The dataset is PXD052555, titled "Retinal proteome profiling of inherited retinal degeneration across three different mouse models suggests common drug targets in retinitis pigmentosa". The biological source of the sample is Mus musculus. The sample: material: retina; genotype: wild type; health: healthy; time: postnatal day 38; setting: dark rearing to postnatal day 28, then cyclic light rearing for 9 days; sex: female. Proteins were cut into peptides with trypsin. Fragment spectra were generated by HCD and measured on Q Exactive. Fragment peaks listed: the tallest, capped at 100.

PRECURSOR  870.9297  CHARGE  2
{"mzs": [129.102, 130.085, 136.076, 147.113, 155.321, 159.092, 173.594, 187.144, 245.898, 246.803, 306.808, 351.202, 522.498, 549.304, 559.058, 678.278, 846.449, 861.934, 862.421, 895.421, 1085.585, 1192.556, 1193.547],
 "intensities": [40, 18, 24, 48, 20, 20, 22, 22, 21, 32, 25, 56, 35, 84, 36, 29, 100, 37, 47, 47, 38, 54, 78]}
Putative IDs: {"RSIQFVDWC[+57.0215]PTGFK": "probable, 90%"}
Modifications: carbamidomethylation on C9
Formula: C80H117N21O21S
Theoretical neutral mass: 1739.8454 Da
Intensity explained: 59%
Cleavages seen: 4 of 13
Neutral mass: 1739.845 Da
Peak annotations: {"147.113": "y(1)", "351.202": "y(3)", "549.304": "y(5)", "895.421": "y(7)", "846.449": "b(7)", "1192.556": "b(9)", "129.102": "y(1)-18", "130.085": "y(1)-17", "861.934": "p-18^2", "862.421": "p-17^2", "159.092": "W immonium"}